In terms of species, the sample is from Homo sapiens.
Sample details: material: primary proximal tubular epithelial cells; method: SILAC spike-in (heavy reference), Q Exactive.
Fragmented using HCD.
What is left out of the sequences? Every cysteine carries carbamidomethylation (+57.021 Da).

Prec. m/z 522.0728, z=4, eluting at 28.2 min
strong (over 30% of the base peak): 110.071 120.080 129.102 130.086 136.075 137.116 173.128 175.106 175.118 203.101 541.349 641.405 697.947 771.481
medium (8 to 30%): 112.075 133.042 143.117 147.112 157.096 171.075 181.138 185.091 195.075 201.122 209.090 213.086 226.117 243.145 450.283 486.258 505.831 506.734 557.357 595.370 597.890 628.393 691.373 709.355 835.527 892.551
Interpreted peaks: y1 = 175.118 | y8++ = 505.831 | y9++ = 541.349 | y10++ = 597.890 | y11++ = 641.405 | y12++ = 697.947 | y13++ = 771.481 | y14++ = 835.527 | y14+++ = 557.357 | y15++ = 892.551 | y15+++ = 595.370 | y16+++ = 628.393 | b2 = 203.101 | b6 = 691.373 | b2-H2O = 185.091 | a2 = 175.106 | int(TV-CO) = 173.128 | int(TV) = 201.122 | int(NK) = 243.145 | F immonium = 120.080
Best match: TTVNKFLSLANKRLPVKR (0.99)
Theoretical neutral mass: 2084.2582 Da
Mass error: +1.9 ppm
Bonds covered: 10 of 17
Taxon: Homo sapiens
Order not shown by the fragments: N11-K17